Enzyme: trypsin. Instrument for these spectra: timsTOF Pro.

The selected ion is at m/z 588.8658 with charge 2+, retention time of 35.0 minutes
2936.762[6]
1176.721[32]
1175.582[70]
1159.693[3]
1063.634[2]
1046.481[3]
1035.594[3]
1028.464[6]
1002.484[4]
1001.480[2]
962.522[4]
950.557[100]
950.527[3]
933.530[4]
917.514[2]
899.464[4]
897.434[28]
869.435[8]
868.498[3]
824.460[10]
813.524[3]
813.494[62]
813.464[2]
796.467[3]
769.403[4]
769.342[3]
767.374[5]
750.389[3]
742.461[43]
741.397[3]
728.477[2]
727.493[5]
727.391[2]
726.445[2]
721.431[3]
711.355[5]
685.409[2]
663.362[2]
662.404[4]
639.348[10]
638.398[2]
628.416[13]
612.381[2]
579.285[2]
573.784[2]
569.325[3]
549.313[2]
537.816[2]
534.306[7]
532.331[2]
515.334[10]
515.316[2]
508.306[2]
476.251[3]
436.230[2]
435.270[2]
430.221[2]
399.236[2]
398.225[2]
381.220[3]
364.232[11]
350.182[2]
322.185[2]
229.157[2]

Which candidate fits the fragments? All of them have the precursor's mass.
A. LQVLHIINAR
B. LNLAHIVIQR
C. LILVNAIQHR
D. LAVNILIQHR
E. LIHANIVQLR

Best fit: E

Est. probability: 99%
Matched peaks:
322.185 internal-IHA
364.232 b3
399.236 y3-NH3
435.270 b4
436.230 internal-IHAN
515.334 y4
532.331 y9 2+
549.313 b5
628.416 y5
662.404 b6
742.461 y6
796.467 y7-NH3
813.494 y7
933.530 y8-NH3
950.557 y8
1063.634 y9
1176.721 precursor